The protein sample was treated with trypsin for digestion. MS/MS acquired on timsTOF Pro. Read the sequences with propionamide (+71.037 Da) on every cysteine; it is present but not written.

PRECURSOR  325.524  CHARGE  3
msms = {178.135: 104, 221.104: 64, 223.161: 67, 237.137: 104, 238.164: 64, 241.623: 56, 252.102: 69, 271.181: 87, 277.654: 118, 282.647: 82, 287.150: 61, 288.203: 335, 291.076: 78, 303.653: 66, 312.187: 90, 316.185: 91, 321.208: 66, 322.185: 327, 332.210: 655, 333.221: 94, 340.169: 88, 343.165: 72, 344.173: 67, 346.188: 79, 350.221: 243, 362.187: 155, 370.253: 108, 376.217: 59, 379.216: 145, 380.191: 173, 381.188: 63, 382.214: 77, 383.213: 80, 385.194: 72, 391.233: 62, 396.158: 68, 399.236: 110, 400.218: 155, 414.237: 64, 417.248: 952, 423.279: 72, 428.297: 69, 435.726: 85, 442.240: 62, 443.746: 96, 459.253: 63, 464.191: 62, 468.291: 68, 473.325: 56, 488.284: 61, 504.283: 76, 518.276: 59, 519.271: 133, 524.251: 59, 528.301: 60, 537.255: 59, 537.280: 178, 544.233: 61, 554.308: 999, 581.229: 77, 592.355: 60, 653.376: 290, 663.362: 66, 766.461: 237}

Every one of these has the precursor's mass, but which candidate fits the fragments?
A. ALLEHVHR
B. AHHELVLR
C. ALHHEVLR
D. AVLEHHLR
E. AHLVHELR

Choice E, AHLVHELR.

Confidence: 99%
Assigned peaks: 237.14 = internal VH, 271.18 = y2-NH3, 277.65 = y4²⁺, 288.20 = y2, 322.19 = b3, 350.22 = internal HLV, 399.24 = y3-H2O, 400.22 = y3-NH3, 417.25 = y3, 443.75 = y7-NH3²⁺, 537.28 = y4-NH3, 554.31 = y4, 653.38 = y5, 766.46 = y6